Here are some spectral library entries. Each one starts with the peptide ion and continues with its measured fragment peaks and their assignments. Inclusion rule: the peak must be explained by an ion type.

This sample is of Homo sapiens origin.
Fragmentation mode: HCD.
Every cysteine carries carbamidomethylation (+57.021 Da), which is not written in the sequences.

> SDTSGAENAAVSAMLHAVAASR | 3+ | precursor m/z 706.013
171.077 437 int TS-H2O
171.114 258 int AV
175.072 288 a2
175.120 737 y1
189.088 208 int TS
203.067 807 b2
257.126 202 int NAA
258.110 231 int GAE
286.105 405 b3-H2O
304.115 462 b3
333.189 182 y3
373.137 580 b4-H2O
404.228 574 y4
430.162 272 b5-H2O
501.196 312 b6-H2O
503.296 459 y5
519.208 245 b6
557.302 220 y11(2+)
574.335 745 y6
642.352 281 y13(2+)
677.869 204 y14(2+)
700.336 166 p-NH3(3+)
711.393 999 y7
734.892 248 y15(2+)
735.394 336 y15(2+) M+1
799.414 482 y16(2+)
824.480 484 y8
834.934 247 y17(2+)
835.438 305 y17(2+) M+1
863.445 606 y18(2+)
863.947 719 y18(2+) M+1
906.965 369 y19(2+)
907.461 469 y19(2+) M+1
955.525 408 y9
957.494 166 y20(2+)
1026.561 256 y10
1113.591 965 y11
1212.653 312 y12
1283.688 168 y13
Chance of being right: 0.99

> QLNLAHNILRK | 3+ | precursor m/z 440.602
101.070 140 a1
110.071 568 Imm-H
129.102 430 y1-H2O
130.086 366 y1-NH3
147.113 514 y1
200.139 179 y3-NH3(2+)
209.104 179 int AH
214.155 260 a2
225.122 162 b2-NH3
228.134 250 int LN
330.185 119 b6-H2O(2+)
338.182 106 b3-H2O
339.166 216 b3-NH3
390.746 571 y6(2+)
416.296 261 y3
426.265 678 y7(2+)
434.598 999 p-H2O(3+)
451.266 102 b4-H2O
482.805 481 y8(2+)
522.307 229 b5-H2O
529.382 226 y4
531.315 527 y9-NH3(2+)
539.828 826 y9(2+)
596.369 313 y10(2+)
626.398 98 y5-NH3
643.425 617 y5
780.484 246 y6
851.528 266 y7
Chance of being right: 0.99

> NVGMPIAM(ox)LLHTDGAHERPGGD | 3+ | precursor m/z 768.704
110.072 29 Imm-H
183.150 44 int PI-CO
186.125 739 a2
197.093 194 b2-NH3
211.145 22 int PI
212.105 60 int PGG
214.120 947 b2
254.115 104 b3-NH3
261.128 14 int M(ox)L
271.142 999 b3
282.183 25 int PIA
288.138 18 int VGM
345.142 28 y4
374.188 74 a4
402.183 111 b4
445.253 19 int IAM(ox)L
501.245 91 y5
630.291 63 y6
655.393 26 int PIAM(ox)LL
846.904 22 y16(2+)
895.406 170 y9
919.972 78 y18-CH4SO(2+)
943.463 24 b9
951.967 225 y18(2+)
980.497 18 b18(2+)
1010.425 29 y10
1046.002 120 y20(2+)
1111.480 98 y11
1248.536 132 y12
1361.623 28 y13
Chance of being right: 0.99